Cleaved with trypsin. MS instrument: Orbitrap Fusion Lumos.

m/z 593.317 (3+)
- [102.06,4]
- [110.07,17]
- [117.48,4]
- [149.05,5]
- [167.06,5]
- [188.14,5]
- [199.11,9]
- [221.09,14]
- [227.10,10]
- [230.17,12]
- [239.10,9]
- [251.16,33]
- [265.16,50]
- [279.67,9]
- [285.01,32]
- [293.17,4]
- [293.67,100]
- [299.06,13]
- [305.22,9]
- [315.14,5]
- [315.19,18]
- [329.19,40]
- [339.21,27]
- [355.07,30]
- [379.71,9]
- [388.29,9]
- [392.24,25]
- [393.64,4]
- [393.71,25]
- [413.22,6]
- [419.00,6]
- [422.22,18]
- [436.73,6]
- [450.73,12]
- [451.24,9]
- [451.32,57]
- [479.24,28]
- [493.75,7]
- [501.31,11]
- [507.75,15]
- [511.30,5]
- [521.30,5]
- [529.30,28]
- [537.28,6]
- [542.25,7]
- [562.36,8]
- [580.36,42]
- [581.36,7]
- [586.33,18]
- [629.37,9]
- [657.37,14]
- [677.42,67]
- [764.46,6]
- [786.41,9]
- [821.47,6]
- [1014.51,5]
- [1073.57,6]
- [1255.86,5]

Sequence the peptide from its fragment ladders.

With a charge of 3+, the precursor at m/z 593.317 amounts to 1776.929 Da as a neutral molecule.

y-ion series, C-terminus onward, starting at 19.018 (water plus a proton):
y1 451.32: +432.30 = K(+304.21)
y2 580.36: +129.04 = E
y3 677.42: +97.06 = P
y4 764.46: +87.04 = S
y5 821.47: +57.01 = G
Difference between MH+ and the last y ion: 956.47 = a stretch of undetermined residues

Start at 1.007 (a proton) and follow the b series from the N-terminus:
b1 392.24: +391.23 = S with the terminal +304.21
b2 529.30: +137.06 = H
b3 586.33: +57.03 = G
b4 657.37: +71.04 = A
b5 786.41: +129.04 = E
b ion 1014.51: +228.10 = a gap that fits D + L/I, or E + V, or M + P, or N + N (order open)

From b 786.41, y 821.47 and the neutral mass: 171.06 = a gap that fits G + N (order open)

Reading, N- to C-terminus: [+304.2071]-SHGAE{171.06}GSPEK[+304.2071] (unresolved stretches are given as masses).

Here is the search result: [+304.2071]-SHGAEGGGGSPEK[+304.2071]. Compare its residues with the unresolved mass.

The gap of 171.06 is GGG, calculated 171.064.
Calculated mass 1776.925 Da; observed 1776.929 Da.

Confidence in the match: 99%
Explained peaks: b(3)++ = 293.67; y(3) = 677.42; y(1) = 451.32; b(2)++ = 265.16; y(2) = 580.36; b(4)++ = 329.19; b(8)++ = 479.24; b(2) = 529.30; y(3)++ = 339.21; b(1) = 392.24; b(5)++ = 393.71; b(3) = 586.33; b(6)++ = 422.22; imm H = 110.07; b(9)++ = 507.75; b(4) = 657.37; b(7)++ = 450.73; a(2) = 501.31; internal PE = 227.10; b(5) = 786.41; intact tag = 305.22; a(4) = 629.37; internal PE-CO = 199.11; y(2)-H2O = 562.36; y(4) = 764.46; y(5) = 821.47; b(6)-H2O++ = 413.22; b(9) = 1014.51; b(2)-H2O = 511.30; imm E = 102.06